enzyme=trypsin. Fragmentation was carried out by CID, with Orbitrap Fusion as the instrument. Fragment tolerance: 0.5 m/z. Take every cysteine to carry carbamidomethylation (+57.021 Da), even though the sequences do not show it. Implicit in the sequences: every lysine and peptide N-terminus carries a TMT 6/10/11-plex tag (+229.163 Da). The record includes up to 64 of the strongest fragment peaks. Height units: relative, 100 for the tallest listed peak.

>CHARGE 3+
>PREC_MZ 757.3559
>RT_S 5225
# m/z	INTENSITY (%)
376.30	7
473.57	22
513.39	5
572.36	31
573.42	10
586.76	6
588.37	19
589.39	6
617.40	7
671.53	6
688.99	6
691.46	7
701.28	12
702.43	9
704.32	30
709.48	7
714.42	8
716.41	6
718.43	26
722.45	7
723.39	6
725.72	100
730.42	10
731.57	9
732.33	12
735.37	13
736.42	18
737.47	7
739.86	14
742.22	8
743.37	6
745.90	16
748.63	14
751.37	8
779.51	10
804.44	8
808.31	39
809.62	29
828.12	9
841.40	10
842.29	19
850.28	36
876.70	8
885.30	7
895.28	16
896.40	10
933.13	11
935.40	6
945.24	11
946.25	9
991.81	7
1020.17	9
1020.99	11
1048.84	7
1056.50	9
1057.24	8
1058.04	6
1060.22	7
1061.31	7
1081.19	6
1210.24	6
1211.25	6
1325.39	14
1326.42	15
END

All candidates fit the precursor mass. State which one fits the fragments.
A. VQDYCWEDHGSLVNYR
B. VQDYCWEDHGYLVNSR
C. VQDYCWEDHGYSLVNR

C
A count of matched b and y ions gives 15 for A, 17 for B and 19 for C.

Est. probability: 99%
Matched peaks: 376.30 [y6++]; 473.57 [y8++]; 572.36 [b3]; 573.42 [b3 isotope]; 588.37 [y5]; 589.39 [y5 isotope]; 735.37 [b4]; 808.31 [y7]; 842.29 [b11++]; 850.28 [y13++]; 885.30 [b12++]; 895.28 [b5]; 896.40 [b5 isotope]; 945.24 [y8]; 1060.22 [y9]; 1210.24 [b7]; 1325.39 [b8]